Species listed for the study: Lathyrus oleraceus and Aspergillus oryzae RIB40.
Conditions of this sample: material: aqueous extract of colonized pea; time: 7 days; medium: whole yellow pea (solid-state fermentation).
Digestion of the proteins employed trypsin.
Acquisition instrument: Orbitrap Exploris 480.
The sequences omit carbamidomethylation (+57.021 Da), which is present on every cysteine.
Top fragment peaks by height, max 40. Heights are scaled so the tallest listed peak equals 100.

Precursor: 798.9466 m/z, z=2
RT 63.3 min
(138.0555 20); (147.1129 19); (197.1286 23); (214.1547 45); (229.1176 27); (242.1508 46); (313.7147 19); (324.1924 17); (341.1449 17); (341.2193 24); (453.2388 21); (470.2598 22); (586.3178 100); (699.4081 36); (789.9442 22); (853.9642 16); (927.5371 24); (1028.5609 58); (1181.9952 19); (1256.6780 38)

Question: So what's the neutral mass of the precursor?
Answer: (m/z − 1.00728) × 2 = 1595.879 Da.

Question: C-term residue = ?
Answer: Lysine, written K.

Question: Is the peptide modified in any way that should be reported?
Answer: No, nothing to report.

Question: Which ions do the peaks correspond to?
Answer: 147.1129 = y(1), 586.3178 = y(6), 699.4081 = y(7), 1028.5609 = y(10), 1256.6780 = y(12), 242.1508 = b(2), 341.2193 = b(3), 470.2598 = b(4), 324.1924 = b(3)-NH3, 453.2388 = b(4)-NH3, 214.1547 = a(2), 789.9442 = p-H2O++, 229.1176 = int(VE), 341.1449 = int(PGAD)

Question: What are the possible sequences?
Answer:
  QLVEVTEVLPGADVK	secure, 99%

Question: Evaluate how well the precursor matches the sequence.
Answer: By calculation the m/z is 798.9458, which means an error of +1.0 ppm.

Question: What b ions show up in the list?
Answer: b2, b3 and b4.

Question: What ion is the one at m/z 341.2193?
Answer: Ion b(3) is the peak at m/z 341.2193: the first 3 residues (QLV), charge 1+.

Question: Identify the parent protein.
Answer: DNA, SC113 (AO090120000309, Q2U6B3, Aspergillus oryzae), residues 550 to 564.